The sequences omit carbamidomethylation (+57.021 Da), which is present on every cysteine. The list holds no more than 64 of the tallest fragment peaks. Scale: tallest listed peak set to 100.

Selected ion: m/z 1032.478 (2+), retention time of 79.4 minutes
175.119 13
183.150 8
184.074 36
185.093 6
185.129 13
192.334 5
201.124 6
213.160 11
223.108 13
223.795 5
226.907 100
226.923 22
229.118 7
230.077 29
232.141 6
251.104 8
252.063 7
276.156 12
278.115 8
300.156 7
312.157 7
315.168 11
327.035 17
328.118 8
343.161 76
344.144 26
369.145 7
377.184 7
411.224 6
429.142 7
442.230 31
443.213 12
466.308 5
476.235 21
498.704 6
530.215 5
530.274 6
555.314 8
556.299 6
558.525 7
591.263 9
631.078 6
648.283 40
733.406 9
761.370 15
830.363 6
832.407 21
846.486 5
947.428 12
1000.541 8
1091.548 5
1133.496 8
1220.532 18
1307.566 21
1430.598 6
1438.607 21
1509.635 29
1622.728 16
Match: NDLVIAMSSGEDAIGDAEEK
Est. probability: 99%
Not ruled out: none close
Modifications: none; Backbone bonds with an ion: 15 of 19; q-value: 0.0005; Precursor neutral mass: 2062.941 Da; Residues whose order the peaks leave open: N1-D2, G10-E11, A17-E18, E19-K20
Annotated peaks:
175.119 13 n/a
183.150 8 n/a
184.074 36 n/a
185.093 6 n/a
185.129 13 int IA
192.334 5 n/a
201.124 6 int DL-28
213.160 11 int LV
223.108 13 n/a
223.795 5 n/a
226.907 100 n/a
226.923 22 n/a
229.118 7 int DL
230.077 29 b2
232.141 6 n/a
251.104 8 n/a
252.063 7 n/a
276.156 12 y2
278.115 8 n/a
300.156 7 int DAI
312.157 7 n/a
315.168 11 a3
327.035 17 n/a
328.118 8 n/a
343.161 76 b3
344.144 26 n/a
369.145 7 n/a
377.184 7 n/a
411.224 6 n/a
429.142 7 n/a
442.230 31 b4
443.213 12 n/a
466.308 5 n/a
476.235 21 y4
498.704 6 n/a
530.215 5 n/a
530.274 6 n/a
555.314 8 b5
556.299 6 n/a
558.525 7 n/a
591.263 9 y5
631.078 6 n/a
648.283 40 y6
733.406 9 n/a
761.370 15 y7
830.363 6 n/a
832.407 21 y8
846.486 5 n/a
947.428 12 y9
1000.541 8 n/a
1091.548 5 n/a
1133.496 8 y11
1220.532 18 y12
1307.566 21 y13
1430.598 6 n/a
1438.607 21 y14
1509.635 29 y15
1622.728 16 y16

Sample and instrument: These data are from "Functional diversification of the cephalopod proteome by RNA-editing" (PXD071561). Sample species: Doryteuthis pealeii. The study examines how extensive ADAR-mediated RNA editing in the squid Doryteuthis pealeii diversifies its proteome. Recoded peptides were measured by quantitative proteomics, together with acetylation, ADP-ribosylation and ubiquitin enrichments and matching abundance runs, to assess effects on protein stability, localization, modifications and activity. Protein cleavage by trypsin. Instrument: Orbitrap Exploris 480, HCD.